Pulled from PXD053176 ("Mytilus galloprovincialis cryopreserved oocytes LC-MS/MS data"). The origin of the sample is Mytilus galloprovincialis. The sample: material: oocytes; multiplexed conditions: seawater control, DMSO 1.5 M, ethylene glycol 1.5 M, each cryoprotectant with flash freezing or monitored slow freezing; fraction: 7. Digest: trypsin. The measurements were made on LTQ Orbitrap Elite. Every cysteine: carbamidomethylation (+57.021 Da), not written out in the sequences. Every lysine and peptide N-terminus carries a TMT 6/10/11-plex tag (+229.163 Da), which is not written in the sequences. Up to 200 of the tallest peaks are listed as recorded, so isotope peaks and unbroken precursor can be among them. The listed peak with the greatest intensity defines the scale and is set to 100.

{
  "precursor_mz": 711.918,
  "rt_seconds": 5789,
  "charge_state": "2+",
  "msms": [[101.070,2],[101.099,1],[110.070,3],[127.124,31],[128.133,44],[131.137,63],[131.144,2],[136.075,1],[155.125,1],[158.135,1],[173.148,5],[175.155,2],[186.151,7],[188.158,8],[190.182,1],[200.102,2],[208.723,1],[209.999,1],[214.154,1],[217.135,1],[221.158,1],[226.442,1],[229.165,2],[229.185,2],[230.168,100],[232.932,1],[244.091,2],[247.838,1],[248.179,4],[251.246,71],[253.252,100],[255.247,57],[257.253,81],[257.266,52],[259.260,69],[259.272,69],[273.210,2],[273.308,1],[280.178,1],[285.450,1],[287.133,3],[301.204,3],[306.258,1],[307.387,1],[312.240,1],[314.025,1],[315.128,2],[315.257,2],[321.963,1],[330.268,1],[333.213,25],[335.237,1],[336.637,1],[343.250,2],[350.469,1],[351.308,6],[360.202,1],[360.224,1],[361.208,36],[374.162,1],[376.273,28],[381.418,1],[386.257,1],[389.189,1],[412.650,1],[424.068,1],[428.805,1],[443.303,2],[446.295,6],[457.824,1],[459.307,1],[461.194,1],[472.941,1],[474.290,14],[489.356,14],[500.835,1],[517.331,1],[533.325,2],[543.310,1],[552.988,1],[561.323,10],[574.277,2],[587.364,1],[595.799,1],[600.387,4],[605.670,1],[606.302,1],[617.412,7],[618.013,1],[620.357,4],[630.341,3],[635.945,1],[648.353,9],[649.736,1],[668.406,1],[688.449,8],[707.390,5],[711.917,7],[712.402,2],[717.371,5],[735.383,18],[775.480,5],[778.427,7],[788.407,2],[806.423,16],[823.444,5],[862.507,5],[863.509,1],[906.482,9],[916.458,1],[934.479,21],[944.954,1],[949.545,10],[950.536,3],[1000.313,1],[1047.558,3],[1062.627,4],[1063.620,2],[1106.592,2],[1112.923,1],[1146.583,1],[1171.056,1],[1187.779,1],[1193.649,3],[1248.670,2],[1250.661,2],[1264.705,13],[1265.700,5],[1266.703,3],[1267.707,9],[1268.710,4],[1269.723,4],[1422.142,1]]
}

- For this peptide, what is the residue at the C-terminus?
  Lysine, symbol K.

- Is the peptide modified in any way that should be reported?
  Negative.

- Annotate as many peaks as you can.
  y1+ +K (376.273), y2+ +I (489.356), y3+ +Q (617.412), y4+ +A (688.449), y5+ +S (775.480), y6+ +S (862.507), y7+ +S (949.545), y8+ +L (1062.627), b1+ +M (361.208), b2+ +L (474.290), b3+ +S (561.323), b4+ +S (648.353), b5+ +S (735.383), b6+ +A (806.423), b7+ +Q (934.479), b8+ +I (1047.558), y3-NH3+ (600.387), b3-H2O+ (543.310), b4-H2O+ (630.341), b5-H2O+ (717.371), b6-H2O+ (788.407), a1+ (333.213), a2+ (446.295), a3+ (533.325), a4+ (620.357), a5+ (707.390), a6+ (778.427), a7+ (906.482), precursor++ (711.917), internal SAQ (287.133), internal SSAQ (374.162), Q immonium (101.070), whole tag (230.168), reporter (127.124), reporter (128.133), reporter (131.137), reporter (131.144), y6+ iso1 (863.509)

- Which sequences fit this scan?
  MLSSSAQIK (confident, 99%)

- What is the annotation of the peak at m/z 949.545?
  m/z 949.545 is identified as y7+, representing the last 7 residues (SSSAQIK), charge 1+.

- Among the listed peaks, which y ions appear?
  y1, y2, y3, y4, y5, y6, y7 and y8.

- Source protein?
  Importin N-terminal domain-containing protein (MGAL_10B008018, A0A8B6EVV6), residues 729 to 737.

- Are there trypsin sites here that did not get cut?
  No site was missed.